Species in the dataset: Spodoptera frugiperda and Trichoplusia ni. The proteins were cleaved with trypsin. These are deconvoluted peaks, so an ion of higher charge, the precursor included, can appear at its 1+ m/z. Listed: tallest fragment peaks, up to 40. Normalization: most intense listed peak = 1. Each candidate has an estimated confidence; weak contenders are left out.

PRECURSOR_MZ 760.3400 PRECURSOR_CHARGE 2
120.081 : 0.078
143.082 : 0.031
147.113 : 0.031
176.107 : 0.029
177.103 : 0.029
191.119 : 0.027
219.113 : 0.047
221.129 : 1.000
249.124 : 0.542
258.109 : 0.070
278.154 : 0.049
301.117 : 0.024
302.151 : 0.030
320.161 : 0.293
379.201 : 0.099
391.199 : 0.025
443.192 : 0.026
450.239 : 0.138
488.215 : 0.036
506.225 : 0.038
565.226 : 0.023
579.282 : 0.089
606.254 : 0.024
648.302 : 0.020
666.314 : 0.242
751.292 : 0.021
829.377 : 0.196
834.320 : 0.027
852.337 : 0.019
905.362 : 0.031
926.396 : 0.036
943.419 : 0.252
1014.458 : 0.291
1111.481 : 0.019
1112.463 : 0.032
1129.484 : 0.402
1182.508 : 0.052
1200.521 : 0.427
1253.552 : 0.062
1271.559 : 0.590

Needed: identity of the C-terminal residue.
Lysine, symbol K.

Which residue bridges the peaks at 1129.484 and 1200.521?
The gap is 71.037, which matches alanine (A), residue mass 71.037.

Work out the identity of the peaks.
y(1) +K at 147.11; y(2) +M at 278.15; y(3) +T at 379.20; y(4) +A at 450.24; y(5) +E at 579.28; y(6) +S at 666.31; y(7) +Y at 829.38; y(8) +N at 943.42; y(9) +A at 1014.46; y(10) +D at 1129.48; y(11) +A at 1200.52; y(12) +A at 1271.56; b(2) +TF at 249.12; b(3) +A at 320.16; b(4) +A at 391.20; b(5) +D at 506.23; y(6)-H2O at 648.30; y(8)-NH3 at 926.40; y(10)-H2O at 1111.48; y(10)-NH3 at 1112.46; y(11)-H2O at 1182.51; y(12)-H2O at 1253.55; b(3)-H2O at 302.15; b(5)-H2O at 488.22; a(2) at 221.13; int. AA at 143.08; int. FA-CO at 191.12; int. FA at 219.11; int. AAD at 258.11; int. DAN at 301.12; imm. F at 120.08

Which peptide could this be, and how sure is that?
TFAADANYSEATMK, probability 99%